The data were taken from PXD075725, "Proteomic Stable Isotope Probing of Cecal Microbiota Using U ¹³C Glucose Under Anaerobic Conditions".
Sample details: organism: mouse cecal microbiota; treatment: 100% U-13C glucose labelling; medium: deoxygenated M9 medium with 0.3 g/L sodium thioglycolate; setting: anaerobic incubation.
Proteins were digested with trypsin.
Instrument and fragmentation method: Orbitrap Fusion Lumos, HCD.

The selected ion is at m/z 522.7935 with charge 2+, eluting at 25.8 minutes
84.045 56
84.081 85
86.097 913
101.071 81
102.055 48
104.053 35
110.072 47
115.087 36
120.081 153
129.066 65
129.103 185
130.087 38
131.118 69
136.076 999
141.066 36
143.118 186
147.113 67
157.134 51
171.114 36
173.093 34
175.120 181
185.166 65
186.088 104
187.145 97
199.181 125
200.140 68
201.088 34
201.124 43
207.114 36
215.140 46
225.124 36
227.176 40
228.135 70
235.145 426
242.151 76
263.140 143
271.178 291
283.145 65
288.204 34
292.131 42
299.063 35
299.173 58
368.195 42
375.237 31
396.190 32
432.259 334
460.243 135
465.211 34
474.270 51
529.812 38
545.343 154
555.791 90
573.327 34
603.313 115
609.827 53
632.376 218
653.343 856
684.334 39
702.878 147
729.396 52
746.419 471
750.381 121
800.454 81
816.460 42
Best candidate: AGGINSIGSLR 99%
Molecular formula: C43H77N15O15 | Precursor mass error: +0.1 ppm | Explained intensity: 36% | Bonds covered: 9 of 10 | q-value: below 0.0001 | Measured neutral mass: 1043.572 Da
Fragment annotation:
  175.120 y1
  288.204 y2
  375.237 y3
  432.259 y4
  545.343 y5
  632.376 y6
  746.419 y7
  129.066 b2
  186.088 b3
  299.173 b4
  271.178 y2-NH3
  729.396 y7-NH3
  396.190 b5-NH3
  101.071 a2
  228.135 int GGI
  86.097 immonium L/I